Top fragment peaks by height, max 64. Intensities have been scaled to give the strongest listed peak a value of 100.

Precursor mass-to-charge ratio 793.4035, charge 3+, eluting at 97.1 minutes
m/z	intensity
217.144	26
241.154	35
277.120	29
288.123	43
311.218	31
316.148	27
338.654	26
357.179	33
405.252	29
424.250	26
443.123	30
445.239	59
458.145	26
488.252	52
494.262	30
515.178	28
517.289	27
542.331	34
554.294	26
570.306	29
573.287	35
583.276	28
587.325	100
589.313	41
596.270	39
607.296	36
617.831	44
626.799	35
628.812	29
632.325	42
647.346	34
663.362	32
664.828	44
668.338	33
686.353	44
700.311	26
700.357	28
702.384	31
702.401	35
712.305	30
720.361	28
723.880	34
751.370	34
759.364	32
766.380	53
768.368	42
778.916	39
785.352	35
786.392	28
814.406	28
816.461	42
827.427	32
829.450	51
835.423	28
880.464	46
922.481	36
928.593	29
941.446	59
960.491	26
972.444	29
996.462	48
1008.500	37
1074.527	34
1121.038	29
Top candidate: C(pam)SLLVLENELNAELGLSGASM(ox)K (probable)
Mods: propionamide on C1 and oxidation on M21
Theoretical neutral mass: 2377.1869 Da
Explained intensity: 18%
Source protein: Apolipoprotein B-100 (APOB, P04114)
Taxon: Homo sapiens
Residues the ladder does not order: C1-L4, L6-E7, N8-A12, E13-L14, G15-L16, S17-K22
Fragment assignments:
596.270  y(6)
766.380  y(8)
1008.500  y(10)
488.252  b(4)
587.325  b(5)
829.450  b(7)
277.120  y(2)-NH3
445.239  y(5)-CH4SO

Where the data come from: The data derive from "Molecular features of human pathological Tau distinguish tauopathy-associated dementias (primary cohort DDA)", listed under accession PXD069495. The sample material stems from Homo sapiens. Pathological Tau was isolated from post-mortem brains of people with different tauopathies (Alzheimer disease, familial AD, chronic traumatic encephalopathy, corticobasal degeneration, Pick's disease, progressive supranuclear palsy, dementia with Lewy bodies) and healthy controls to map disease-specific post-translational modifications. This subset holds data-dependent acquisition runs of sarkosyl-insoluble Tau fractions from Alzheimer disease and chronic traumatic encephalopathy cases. Recorded for this sample: material: cerebral cortex; clinical group: chronic traumatic encephalopathy; extract: sarkosyl-insoluble fraction. Cleaved with trypsin. The peptides were measured on timsTOF Pro.